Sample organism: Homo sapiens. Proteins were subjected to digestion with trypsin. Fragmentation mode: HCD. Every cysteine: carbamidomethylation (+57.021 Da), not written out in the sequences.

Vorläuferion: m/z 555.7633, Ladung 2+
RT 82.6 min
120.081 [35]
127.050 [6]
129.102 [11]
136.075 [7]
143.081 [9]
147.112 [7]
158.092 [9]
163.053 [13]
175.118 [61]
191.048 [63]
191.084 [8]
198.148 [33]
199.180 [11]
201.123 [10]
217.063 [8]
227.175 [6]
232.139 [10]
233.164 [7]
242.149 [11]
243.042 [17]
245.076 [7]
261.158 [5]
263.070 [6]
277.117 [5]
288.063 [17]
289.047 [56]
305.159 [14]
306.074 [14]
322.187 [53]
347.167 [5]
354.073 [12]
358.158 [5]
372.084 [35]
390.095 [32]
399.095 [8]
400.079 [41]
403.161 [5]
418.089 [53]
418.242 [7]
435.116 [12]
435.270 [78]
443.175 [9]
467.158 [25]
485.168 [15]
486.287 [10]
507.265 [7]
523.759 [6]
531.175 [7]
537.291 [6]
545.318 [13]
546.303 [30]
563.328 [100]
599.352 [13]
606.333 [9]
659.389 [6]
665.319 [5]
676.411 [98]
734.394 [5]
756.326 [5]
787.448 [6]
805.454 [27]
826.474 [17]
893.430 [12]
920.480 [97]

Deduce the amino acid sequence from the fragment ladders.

A neutral mass of 1109.512 Da follows from the precursor at m/z 555.7633 with charge 2+.

y series, read from the C-terminus, beginning at water plus a proton (19.018):
y1 175.118: +156.100 = R
y2 322.187: +147.069 = F
y3 435.270: +113.083 = L/I
y4 563.328: +128.058 = Q
y5 676.411: +113.083 = L/I
y6 805.454: +129.043 = E
y7 920.480: +115.026 = D
Delta mass, final y ion to intact peptide (MH+): 190.04 = M(+15.99) with the terminal +43.01

The b-ion series, read from the N-terminus, with a start of 1.007 (one proton):
b1 191.048: +190.041 = M(+15.99) with the terminal +43.01
b2 306.074: +115.026 = D
b3 435.116: +129.042 = E

matched_peptide = [+43.0058]-M[+15.9949]DELQLFR; calculated_mass = 1109.518 Da. Note that the steps do not separate L from I.

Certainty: 99%
Marked peaks: {"y4": 563.328, "y5": 676.411, "y7": 920.480, "y3": 435.270, "b1": 191.048, "y1": 175.118, "y2": 322.187, "immonium F": 120.081, "y4-NH3": 546.303, "y6": 805.454, "b2-H2O": 288.063, "b2": 306.074, "y2-NH3": 305.159, "y4-H2O": 545.318, "a1": 163.053, "b3": 435.116, "internal-LQ": 242.149, "y1-NH3": 158.092, "internal-DE": 245.076, "y3-NH3": 418.242, "internal-LF-CO": 233.164, "y5-NH3": 659.389, "y6-H2O": 787.448, "internal-LF": 261.158, "internal-DEL": 358.158}